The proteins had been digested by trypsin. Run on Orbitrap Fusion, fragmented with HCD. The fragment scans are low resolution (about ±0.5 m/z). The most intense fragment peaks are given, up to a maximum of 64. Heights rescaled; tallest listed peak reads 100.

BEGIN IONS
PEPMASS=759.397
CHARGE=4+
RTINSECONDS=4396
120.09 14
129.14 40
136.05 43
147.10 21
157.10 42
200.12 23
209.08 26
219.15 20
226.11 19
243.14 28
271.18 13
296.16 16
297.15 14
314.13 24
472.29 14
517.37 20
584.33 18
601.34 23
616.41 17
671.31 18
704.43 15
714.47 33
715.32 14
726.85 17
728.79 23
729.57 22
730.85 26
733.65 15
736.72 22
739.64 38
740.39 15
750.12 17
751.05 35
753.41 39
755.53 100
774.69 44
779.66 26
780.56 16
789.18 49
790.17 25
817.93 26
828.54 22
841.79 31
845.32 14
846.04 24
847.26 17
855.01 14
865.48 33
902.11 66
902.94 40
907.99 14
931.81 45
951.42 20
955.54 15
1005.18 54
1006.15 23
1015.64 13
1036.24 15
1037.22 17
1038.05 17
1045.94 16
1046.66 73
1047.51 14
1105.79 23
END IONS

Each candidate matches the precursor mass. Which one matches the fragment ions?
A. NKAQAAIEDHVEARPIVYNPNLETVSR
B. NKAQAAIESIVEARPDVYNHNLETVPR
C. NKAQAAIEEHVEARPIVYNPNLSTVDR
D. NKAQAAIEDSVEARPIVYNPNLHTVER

Choice B (NKAQAAIESIVEARPDVYNHNLETVPR). Count the b and y ions that match: 16 for A, 23 for B, 14 for C and 14 for D.

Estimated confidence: 0.99
Peak annotations: y4 at 472.29; y5 at 601.34; y6 at 714.47; y7 at 828.54; y11^2 at 671.31; y16^2 at 955.54; y17^2 at 1005.18; y21^3 at 817.93; y22^3 at 841.79; y23^3 at 865.48; y24^3 at 907.99; y25^3 at 931.81; b2 at 243.14; b3 at 314.13; b6 at 584.33; b21^3 at 774.69; y1-H2O at 157.10; b2-NH3 at 226.11; b3-H2O at 296.16; immonium Y at 136.05; y6 iso1 at 715.32